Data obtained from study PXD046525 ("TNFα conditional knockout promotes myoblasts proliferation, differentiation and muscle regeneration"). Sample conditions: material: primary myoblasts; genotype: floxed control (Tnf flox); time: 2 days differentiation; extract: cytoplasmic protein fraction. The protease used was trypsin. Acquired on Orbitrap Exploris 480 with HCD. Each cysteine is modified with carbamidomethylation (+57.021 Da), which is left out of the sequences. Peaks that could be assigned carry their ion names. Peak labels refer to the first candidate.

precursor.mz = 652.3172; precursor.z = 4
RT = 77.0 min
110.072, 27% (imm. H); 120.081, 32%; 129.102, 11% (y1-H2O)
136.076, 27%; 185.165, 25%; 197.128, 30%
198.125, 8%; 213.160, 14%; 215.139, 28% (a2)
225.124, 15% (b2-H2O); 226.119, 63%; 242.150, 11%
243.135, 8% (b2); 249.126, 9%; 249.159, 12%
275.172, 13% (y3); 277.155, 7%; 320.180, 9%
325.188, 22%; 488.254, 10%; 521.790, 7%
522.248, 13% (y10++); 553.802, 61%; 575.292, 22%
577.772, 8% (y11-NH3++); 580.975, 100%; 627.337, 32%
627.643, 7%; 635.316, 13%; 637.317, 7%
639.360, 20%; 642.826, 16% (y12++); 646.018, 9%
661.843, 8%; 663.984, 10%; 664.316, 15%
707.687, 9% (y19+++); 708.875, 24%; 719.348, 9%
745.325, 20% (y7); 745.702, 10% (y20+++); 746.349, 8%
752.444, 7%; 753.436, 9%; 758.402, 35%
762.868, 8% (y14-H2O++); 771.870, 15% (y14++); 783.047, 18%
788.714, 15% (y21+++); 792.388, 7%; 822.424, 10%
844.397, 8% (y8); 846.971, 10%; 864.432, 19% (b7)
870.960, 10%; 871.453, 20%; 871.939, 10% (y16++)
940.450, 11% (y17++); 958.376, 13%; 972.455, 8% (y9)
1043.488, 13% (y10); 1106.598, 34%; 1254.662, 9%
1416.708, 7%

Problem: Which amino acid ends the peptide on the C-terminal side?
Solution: K = lysine.

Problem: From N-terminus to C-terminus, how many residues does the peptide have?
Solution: The peptide has 23 residues.

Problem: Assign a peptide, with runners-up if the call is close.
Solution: {"ELENLQHTVEELQAQVHSMDGAK": 0.99}

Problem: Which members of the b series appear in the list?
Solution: b2 and b7.

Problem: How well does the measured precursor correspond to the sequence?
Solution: Theory gives m/z 652.3183; the error is then -1.7 ppm.

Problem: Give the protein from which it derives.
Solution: GRIP1-associated protein 1 (Gripap1, Q8VD04), residues 465 to 487.